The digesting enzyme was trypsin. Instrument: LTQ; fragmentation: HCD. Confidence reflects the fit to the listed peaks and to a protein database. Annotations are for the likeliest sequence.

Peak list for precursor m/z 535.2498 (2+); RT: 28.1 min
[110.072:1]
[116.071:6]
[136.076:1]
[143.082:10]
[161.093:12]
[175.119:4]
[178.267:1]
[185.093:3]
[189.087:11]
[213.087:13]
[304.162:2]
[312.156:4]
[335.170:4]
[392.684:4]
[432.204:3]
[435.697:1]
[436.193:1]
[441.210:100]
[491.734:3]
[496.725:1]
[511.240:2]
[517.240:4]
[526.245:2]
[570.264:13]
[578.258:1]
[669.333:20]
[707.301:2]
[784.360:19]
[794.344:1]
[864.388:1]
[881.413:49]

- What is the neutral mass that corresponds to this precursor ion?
  Computed: 1068.485 Da. Method: (m/z − 1.00728) × 2.

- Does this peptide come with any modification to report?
  No reportable modification.

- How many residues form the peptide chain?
  The peptide has 9 residues.

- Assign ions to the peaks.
  y1 +R 175.119
y2 +E 304.162
y4 +EH 570.264
y5 +V 669.333
y5^2 335.170
y6 +D 784.360
y6^2 392.684
y7 +P 881.413
y7^2 441.210
y8^2 +T 491.734
b2 +ST 189.087
y7-NH3 864.388
y7-H2O^2 432.204
a2 161.093
precursor-H2O^2 526.245
internal-PD-CO 185.093
internal-PD 213.087
internal-PDV 312.156
internal-PDVEH 578.258
internal-PDVEHE 707.301
imm(H) 110.072

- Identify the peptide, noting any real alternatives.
  STPDVEHER - near certain